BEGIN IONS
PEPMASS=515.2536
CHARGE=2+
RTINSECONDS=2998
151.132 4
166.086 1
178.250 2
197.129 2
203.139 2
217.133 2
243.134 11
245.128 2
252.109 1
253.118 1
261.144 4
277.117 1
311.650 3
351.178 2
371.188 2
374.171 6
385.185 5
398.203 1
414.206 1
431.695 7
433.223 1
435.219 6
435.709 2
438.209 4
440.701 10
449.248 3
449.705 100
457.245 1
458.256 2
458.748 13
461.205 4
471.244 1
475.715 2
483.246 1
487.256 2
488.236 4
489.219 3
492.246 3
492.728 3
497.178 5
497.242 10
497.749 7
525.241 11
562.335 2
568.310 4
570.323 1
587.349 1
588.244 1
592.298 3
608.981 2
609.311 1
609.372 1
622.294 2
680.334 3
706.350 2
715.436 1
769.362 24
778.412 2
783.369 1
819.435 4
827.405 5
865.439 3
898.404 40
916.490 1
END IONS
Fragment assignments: 217.133 (internal-PF-CO); 243.134 (y2-H2O); 245.128 (internal-PF); 252.109 (b2); 261.144 (y2); 277.117 (internal-FE); 311.650 (b6^2+); 351.178 (b3); 374.171 (internal-PFE); 385.185 (b7^2+); 438.209 (b4); 440.701 (b8-H2O^2+); 449.705 (b8^2+); 461.205 (internal-SPFE); 487.256 (y4-H2O); 525.241 (b5); 592.298 (y5); 622.294 (b6); 769.362 (b7); 898.404 (b8)
Rank 1: NHVSSPFEL
Certainty: very strong
Theoretical neutral mass: 1028.4927 Da; Precursor mass error: -0.1 ppm; Share of listed intensity explained: 65%; Cleavages seen: 7 of 8; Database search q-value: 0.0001; Protein: Leucine zipper protein 1 (LUZP1, Q86V48); Protein's organism: Homo sapiens

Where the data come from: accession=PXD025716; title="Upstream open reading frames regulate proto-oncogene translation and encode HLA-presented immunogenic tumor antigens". The sample material stems from Homo sapiens. HLA class I immunoaffinity purification with pan-HLA antibody W6/32 from CD34-enriched progenitor cells; peptides separated on 25 cm PepMap nano-LC column, 90 min gradient, Orbitrap Fusion Lumos, data-dependent top-speed CID, m/z 400–650. Sample details: material: CD34-enriched hematopoietic progenitor cells from mobilized blood; clinical group: benign (no hematological malignancy); extract: HLA class I peptides (W6/32 immunoaffinity); method: nano-LC-MS/MS, Orbitrap Fusion Lumos, CID, positive. The peptides were not produced by a protease digestion step. Fragmentation | CID.